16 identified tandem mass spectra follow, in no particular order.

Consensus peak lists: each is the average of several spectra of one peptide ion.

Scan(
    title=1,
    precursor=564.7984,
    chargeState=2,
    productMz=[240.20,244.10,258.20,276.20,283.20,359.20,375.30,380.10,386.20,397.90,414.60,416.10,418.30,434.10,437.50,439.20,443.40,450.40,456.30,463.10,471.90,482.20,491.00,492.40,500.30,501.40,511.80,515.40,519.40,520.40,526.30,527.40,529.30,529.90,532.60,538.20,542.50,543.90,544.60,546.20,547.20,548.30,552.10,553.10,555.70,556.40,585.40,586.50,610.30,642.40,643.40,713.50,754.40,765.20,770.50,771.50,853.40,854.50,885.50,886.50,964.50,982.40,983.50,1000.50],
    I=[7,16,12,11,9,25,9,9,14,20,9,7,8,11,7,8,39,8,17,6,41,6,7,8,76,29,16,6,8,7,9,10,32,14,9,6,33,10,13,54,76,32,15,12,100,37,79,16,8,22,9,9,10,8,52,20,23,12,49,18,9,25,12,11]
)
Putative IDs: {"SVAVDLQGDPK": 0.99}
What each peak is: 240.20 b3-H2O, 244.10 y2, 258.20 b3, 359.20 y3, 416.10 y4, 471.90 y9^2, 526.30 y5-H2O, 555.70 parent-H2O^2, 585.40 b6, 586.50 b6 iso1, 713.50 b7, 754.40 y7-H2O, 770.50 b8, 771.50 b8 iso1, 853.40 y8-H2O, 854.50 y8-H2O iso1, 885.50 b9, 886.50 b9 iso1, 964.50 b10-H2O, 982.40 b10, 983.50 b10 iso1

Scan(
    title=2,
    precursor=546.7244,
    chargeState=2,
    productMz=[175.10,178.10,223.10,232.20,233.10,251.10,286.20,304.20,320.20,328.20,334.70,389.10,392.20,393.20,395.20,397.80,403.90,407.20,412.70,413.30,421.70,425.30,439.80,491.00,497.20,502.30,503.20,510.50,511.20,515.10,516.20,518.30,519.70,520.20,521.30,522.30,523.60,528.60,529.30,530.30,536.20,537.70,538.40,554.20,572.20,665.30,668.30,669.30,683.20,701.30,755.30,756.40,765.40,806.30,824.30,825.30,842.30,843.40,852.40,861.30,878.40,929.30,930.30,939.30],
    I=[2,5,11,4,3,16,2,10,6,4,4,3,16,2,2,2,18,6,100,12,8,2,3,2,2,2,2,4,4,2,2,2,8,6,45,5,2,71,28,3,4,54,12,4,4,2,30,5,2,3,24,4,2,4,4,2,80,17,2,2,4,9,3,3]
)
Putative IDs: {"YSSSFEC(cam)GR": 0.99}
What each peak is: 175.10 y1, 223.10 a2, 232.20 y2, 251.10 b2, 320.20 b3-H2O, 334.70 y5^2, 392.20 y3, 393.20 y3 iso1, 407.20 b4-H2O, 412.70 y7-H2O^2, 421.70 y7^2, 425.30 b4, 503.20 y4-H2O, 521.30 y4, 522.30 y4 iso1, 537.70 parent-H2O^2, 554.20 b5-H2O, 572.20 b5, 668.30 y5, 669.30 y5 iso1, 683.20 b6-H2O, 701.30 b6, 755.30 y6, 756.40 y6 iso1, 824.30 y7-H2O, 842.30 y7, 843.40 y7 iso1, 861.30 b7, 929.30 y8, 930.30 y8 iso1

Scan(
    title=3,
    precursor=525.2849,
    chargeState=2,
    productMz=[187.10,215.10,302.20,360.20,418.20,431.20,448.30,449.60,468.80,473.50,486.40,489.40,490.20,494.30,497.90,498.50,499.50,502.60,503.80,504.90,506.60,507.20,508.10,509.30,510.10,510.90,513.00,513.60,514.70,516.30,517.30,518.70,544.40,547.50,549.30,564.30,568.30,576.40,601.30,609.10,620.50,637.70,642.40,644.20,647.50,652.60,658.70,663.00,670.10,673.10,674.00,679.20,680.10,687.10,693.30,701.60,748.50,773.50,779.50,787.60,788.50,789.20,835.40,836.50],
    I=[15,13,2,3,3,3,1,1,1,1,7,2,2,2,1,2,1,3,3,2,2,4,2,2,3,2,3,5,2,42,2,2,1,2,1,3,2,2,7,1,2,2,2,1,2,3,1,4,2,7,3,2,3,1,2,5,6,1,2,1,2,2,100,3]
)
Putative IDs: {"TISFDPLTR": 0.95}
What each peak is: 187.10 a2, 215.10 b2, 418.20 y7^2, 431.20 b4-H2O, 486.40 y4, 516.30 parent-H2O^2, 564.30 b5, 601.30 y5, 748.50 y6, 835.40 y7, 836.50 y7 iso1

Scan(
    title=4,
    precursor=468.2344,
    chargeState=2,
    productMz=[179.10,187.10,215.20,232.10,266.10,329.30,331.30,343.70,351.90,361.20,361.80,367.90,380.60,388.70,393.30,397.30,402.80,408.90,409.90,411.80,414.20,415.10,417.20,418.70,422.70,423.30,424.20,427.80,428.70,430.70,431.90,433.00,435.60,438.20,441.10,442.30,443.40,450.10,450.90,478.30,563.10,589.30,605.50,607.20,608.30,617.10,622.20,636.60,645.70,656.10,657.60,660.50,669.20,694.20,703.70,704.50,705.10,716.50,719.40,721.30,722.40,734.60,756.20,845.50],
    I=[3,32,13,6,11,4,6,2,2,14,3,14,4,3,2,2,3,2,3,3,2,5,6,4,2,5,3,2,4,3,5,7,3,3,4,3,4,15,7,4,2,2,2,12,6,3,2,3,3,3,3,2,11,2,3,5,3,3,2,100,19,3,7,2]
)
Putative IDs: {"TINEM(ox)VGR": 0.99}
What each peak is: 187.10 a2, 215.20 b2, 232.10 y2, 329.30 b3, 331.30 y3, 361.20 y6^2, 478.30 y4, 589.30 y5-H2O, 607.20 y5, 608.30 y5 iso1, 721.30 y6, 722.40 y6 iso1

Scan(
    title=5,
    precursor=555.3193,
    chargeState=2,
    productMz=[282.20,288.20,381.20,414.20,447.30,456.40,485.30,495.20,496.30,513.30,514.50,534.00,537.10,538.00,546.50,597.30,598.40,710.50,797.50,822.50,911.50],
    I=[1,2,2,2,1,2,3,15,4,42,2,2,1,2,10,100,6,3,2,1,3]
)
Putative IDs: {"VVNSLPPDLR": 0.99}
What each peak is: 288.20 y2, 485.30 a5, 495.20 b5-H2O, 513.30 b5, 546.50 parent-H2O^2, 597.30 y5, 598.40 y5 iso1, 710.50 y6, 911.50 y8

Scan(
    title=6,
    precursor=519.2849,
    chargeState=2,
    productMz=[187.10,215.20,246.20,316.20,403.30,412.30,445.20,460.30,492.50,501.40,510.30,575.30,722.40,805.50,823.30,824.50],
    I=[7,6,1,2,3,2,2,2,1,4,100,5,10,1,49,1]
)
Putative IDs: {"TLTFDTIAR": 0.99}
What each peak is: 187.10 a2, 215.20 b2, 246.20 y2, 316.20 b3, 403.30 y7-H2O^2, 412.30 y7^2, 510.30 parent-H2O^2, 575.30 y5, 722.40 y6, 823.30 y7

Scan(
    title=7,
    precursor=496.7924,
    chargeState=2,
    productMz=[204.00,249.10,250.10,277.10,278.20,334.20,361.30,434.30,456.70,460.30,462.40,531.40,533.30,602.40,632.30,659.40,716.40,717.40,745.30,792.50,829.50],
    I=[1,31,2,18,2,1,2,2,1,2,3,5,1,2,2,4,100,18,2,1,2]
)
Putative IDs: {"YLGGAAVITK": 0.99}
What each peak is: 249.10 a2, 277.10 b2, 334.20 b3, 460.30 y4, 462.40 b5, 531.40 y5, 533.30 b6, 602.40 y6, 632.30 b7, 659.40 y7, 716.40 y8, 717.40 y8 iso1, 829.50 y9

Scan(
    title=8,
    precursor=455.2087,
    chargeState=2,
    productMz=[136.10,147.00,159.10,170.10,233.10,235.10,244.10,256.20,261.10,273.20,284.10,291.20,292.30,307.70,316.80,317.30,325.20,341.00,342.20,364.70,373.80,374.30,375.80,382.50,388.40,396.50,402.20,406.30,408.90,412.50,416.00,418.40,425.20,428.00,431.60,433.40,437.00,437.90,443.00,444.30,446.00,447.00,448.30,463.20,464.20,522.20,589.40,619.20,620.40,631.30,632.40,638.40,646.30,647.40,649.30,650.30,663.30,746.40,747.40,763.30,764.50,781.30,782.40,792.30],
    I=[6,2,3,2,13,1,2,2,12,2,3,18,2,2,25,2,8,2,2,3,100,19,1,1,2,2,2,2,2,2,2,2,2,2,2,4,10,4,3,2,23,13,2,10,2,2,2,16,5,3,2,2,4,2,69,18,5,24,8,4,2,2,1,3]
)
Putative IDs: {"YPWGDGSK": 0.99}
What each peak is: 159.10 imm. W, 233.10 a2, 261.10 b2, 291.20 y3, 325.20 y6^2, 373.80 y7^2, 446.00 parent-H2O^2, 463.20 y5, 464.20 y5 iso1, 619.20 b5, 631.30 y6-H2O, 632.40 y6-H2O iso1, 649.30 y6, 650.30 y6 iso1, 746.40 y7, 747.40 y7 iso1, 763.30 b7

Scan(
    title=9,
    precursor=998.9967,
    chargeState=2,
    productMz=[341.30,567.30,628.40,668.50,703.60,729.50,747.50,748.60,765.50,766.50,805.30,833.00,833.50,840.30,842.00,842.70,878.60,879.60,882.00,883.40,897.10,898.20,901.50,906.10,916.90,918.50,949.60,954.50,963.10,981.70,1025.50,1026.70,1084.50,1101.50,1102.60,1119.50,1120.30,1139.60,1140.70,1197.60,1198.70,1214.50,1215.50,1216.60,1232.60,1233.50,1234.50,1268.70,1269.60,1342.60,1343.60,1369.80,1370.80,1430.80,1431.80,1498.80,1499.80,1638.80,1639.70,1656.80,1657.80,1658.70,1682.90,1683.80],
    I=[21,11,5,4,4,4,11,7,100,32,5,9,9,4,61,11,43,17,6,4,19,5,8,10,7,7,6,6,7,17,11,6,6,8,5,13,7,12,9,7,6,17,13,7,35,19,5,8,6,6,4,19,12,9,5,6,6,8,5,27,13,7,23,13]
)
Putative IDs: {"VSQPSETENFLPTPEPPK": 0.99}
What each peak is: 341.30 y3, 567.30 y5, 628.40 b6, 668.50 y6, 729.50 b7, 747.50 y7-H2O, 748.60 y7-H2O iso1, 765.50 y7, 766.50 y7 iso1, 833.00 y15-H2O^2, 840.30 b8-H2O, 842.00 y15^2, 878.60 y8, 879.60 y8 iso1, 897.10 y16-H2O^2, 906.10 y16^2, 949.60 y17^2, 954.50 b9-H2O, 1025.50 y9, 1026.70 y9 iso1, 1101.50 b10-H2O, 1119.50 b10, 1120.30 b10 iso1, 1139.60 y10, 1140.70 y10 iso1, 1214.50 b11-H2O, 1215.50 b11-H2O iso1, 1232.60 b11, 1233.50 b11 iso1, 1268.70 y11, 1269.60 y11 iso1, 1369.80 y12, 1370.80 y12 iso1, 1430.80 b13, 1431.80 b13 iso1, 1498.80 y13, 1638.80 b15-H2O, 1656.80 b15, 1657.80 b15 iso1, 1682.90 y15, 1683.80 y15 iso1

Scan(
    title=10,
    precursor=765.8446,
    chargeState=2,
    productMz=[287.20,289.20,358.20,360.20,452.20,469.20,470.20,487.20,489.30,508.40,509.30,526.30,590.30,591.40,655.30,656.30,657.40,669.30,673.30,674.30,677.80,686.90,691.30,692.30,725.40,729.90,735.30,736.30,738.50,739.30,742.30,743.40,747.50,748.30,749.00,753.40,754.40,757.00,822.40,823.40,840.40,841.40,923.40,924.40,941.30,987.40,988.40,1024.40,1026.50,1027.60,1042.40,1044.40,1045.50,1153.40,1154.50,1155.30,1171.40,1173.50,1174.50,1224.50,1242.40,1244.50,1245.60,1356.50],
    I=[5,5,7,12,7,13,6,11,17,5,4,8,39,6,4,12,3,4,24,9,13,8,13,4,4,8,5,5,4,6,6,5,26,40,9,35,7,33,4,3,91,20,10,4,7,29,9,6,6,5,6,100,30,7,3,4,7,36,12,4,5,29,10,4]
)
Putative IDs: {"TGQAEGFSYTEANR": 0.99}
What each peak is: 287.20 b3, 289.20 y2, 358.20 b4, 360.20 y3, 469.20 b5-H2O, 487.20 b5, 489.30 y4, 526.30 b6-H2O, 590.30 y5, 591.40 y5 iso1, 673.30 b7-H2O, 677.80 y12-H2O^2, 686.90 y12^2, 691.30 b7, 692.30 b7 iso1, 735.30 y6-H2O, 753.40 y6, 754.40 y6 iso1, 757.00 parent-H2O^2, 822.40 y7-H2O, 840.40 y7, 841.40 y7 iso1, 923.40 b9-H2O, 941.30 b9, 987.40 y8, 988.40 y8 iso1, 1024.40 b10-H2O, 1026.50 y9-H2O, 1027.60 y9-H2O iso1, 1042.40 b10, 1044.40 y9, 1045.50 y9 iso1, 1153.40 b11-H2O, 1171.40 b11, 1173.50 y10, 1174.50 y10 iso1, 1224.50 b12-H2O, 1242.40 b12, 1244.50 y11, 1245.60 y11 iso1, 1356.50 b13

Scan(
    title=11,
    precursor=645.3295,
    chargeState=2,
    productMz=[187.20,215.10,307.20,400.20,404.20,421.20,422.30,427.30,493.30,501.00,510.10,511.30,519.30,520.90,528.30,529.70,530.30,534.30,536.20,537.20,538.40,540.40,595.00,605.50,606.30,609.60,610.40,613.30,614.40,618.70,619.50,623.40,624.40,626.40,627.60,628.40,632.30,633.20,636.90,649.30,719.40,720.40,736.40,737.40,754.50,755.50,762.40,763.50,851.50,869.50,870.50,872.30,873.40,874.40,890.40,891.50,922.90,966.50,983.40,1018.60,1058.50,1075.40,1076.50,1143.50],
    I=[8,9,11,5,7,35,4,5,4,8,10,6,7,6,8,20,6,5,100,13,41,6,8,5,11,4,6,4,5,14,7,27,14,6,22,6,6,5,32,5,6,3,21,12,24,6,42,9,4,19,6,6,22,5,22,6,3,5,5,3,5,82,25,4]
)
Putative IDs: {"TLGQQLIDNC(cam)K": 0.99}
What each peak is: 187.20 a2, 215.10 b2, 307.20 y2, 400.20 b4, 404.20 y3-NH3, 421.20 y3, 422.30 y3 iso1, 501.00 y8-H2O^2, 519.30 y4-NH3, 528.30 b5, 536.20 y4, 537.20 y4 iso1, 538.40 y9^2, 595.00 y10^2, 623.40 b6-H2O, 624.40 b6-H2O iso1, 632.30 y5-NH3, 649.30 y5, 736.40 b7-H2O, 754.50 b7, 755.50 b7 iso1, 762.40 y6, 763.50 y6 iso1, 851.50 b8-H2O, 869.50 b8, 870.50 b8 iso1, 873.40 y7-NH3, 874.40 y7-NH3 iso1, 890.40 y7, 891.50 y7 iso1, 966.50 b9-NH3, 983.40 b9, 1018.60 y8, 1058.50 y9-NH3, 1075.40 y9, 1076.50 y9 iso1, 1143.50 b10

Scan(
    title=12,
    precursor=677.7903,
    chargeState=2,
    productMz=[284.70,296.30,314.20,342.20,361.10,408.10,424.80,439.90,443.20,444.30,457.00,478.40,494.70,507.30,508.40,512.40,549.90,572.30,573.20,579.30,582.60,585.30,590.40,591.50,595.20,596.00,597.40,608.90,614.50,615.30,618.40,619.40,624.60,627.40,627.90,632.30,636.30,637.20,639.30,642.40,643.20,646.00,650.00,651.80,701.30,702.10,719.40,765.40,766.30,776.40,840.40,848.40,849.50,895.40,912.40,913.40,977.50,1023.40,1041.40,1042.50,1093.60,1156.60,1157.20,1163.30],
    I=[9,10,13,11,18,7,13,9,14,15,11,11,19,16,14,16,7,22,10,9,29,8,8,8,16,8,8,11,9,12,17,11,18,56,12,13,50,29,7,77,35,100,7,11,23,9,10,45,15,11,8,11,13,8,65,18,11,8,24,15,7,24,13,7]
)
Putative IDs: {"TPDEFEQM(ox)WR": 0.99}
What each peak is: 314.20 b3, 361.10 y2, 443.20 b4, 457.00 y6^2, 572.30 b5-H2O, 573.20 b5-H2O iso1, 590.40 b5, 618.40 y4-H2O or y9-H2O^2, 627.40 y9^2, 636.30 y4, 701.30 b6-H2O, 719.40 b6, 765.40 y5, 766.30 y5 iso1, 895.40 y6-NH3, 912.40 y6, 913.40 y6 iso1, 1023.40 y7-H2O, 1041.40 y7, 1042.50 y7 iso1, 1156.60 y8, 1163.30 b9-NH3

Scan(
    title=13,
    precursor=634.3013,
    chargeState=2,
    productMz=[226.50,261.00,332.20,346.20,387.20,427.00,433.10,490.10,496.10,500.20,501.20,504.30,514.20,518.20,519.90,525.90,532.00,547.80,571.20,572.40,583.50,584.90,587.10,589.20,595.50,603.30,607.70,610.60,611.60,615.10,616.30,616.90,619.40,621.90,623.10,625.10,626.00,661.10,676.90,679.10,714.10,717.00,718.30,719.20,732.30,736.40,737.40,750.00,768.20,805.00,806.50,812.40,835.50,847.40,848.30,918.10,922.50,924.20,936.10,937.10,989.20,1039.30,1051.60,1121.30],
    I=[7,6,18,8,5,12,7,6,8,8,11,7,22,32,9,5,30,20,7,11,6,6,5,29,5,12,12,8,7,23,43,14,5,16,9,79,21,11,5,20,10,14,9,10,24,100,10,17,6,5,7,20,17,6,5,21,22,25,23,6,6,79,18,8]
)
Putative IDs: {"TDESVFAWANK": 0.99}
What each peak is: 261.00 y2, 332.20 y3, 346.20 b3, 433.10 b4, 500.20 y4-H2O, 501.20 y4-NH3, 514.20 b5-H2O, 518.20 y4, 532.00 b5, 571.20 y5-H2O, 589.20 y5, 625.10 parent-H2O^2, 661.10 b6-H2O, 679.10 b6, 719.20 y6-NH3, 732.30 b7-H2O, 736.40 y6, 737.40 y6 iso1, 835.50 y7, 922.50 y8, 1051.60 y9, 1121.30 b10

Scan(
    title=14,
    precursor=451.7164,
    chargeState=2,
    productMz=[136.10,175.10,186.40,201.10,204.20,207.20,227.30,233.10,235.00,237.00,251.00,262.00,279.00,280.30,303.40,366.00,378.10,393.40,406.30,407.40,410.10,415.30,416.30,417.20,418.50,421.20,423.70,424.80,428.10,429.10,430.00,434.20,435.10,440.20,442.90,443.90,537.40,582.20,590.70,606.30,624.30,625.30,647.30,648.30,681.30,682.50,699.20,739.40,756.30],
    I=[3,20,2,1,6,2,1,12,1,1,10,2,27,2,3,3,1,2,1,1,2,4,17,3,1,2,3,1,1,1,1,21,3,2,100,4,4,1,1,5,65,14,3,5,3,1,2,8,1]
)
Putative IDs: {"YDSSFVGK": 0.99}
What each peak is: 204.20 y2, 251.00 a2, 279.00 b2, 303.40 y3, 366.00 b3, 442.90 parent-H2O^2, 537.40 y5, 606.30 y6-H2O, 624.30 y6, 625.30 y6 iso1, 681.30 b6-H2O, 699.20 b6, 739.40 y7

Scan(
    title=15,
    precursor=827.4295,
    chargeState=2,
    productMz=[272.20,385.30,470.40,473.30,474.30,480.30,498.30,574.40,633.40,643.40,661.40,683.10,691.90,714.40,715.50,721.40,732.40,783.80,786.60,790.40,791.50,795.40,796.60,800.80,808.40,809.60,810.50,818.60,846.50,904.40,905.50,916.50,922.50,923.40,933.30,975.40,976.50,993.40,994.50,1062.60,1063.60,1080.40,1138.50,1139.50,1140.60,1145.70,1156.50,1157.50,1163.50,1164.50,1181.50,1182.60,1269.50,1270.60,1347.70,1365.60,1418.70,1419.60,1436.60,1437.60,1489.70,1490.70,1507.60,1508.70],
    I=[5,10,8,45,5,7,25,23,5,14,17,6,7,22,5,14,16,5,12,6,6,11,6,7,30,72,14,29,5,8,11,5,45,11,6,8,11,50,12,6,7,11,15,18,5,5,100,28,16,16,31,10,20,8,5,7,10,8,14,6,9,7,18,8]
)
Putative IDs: {"TGILIYANSM(ox)TPSAAK": 0.99}
What each peak is: 385.30 b4, 470.40 a5, 473.30 y5, 474.30 y5 iso1, 480.30 b5-H2O, 498.30 b5, 574.40 y6, 633.40 a6, 643.40 b6-H2O, 661.40 b6, 691.90 y13^2, 714.40 b7-H2O, 715.50 b7-H2O iso1, 721.40 y7, 732.40 b7, 790.40 y8-H2O, 808.40 y8, 818.60 parent-H2O^2, 846.50 b8, 904.40 y9-H2O, 905.50 a9 or y9-NH3, 916.50 b9-NH3, 922.50 y9, 923.40 y9 iso1, 933.30 b9, 975.40 y10-H2O, 976.50 y10-NH3, 993.40 y10, 994.50 y10 iso1, 1062.60 b10-H2O, 1063.60 b10-NH3, 1080.40 b10, 1138.50 y11-H2O, 1139.50 y11-NH3, 1140.60 y11-NH3 iso1, 1156.50 y11, 1157.50 y11 iso1, 1163.50 b11-H2O, 1181.50 b11, 1182.60 b11 iso1, 1269.50 y12, 1270.60 y12 iso1, 1347.70 b13-H2O, 1418.70 b14-H2O, 1436.60 b14, 1437.60 b14 iso1, 1489.70 b15-H2O, 1507.60 b15, 1508.70 b15 iso1

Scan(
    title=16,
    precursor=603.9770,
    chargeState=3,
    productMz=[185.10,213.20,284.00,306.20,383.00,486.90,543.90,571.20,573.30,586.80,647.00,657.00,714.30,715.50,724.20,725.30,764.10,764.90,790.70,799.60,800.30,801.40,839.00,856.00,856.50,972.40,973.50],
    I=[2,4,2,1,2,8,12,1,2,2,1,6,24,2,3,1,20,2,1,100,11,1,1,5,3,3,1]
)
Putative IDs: {"VLAVDLLNPSHESEMR": 0.99}
What each peak is: 213.20 b2, 284.00 b3, 486.90 y8^2, 543.90 y9^2, 657.00 y11^2, 714.30 y12^2, 724.20 b7, 725.30 b7 iso1, 764.10 y13^2, 799.60 y14^2, 856.00 y15^2, 972.40 y8, 973.50 y8 iso1

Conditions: organism=Schizosaccharomyces pombe. Fragmentation | CID. Fragment masses are of low resolution, good to about 0.5 m/z.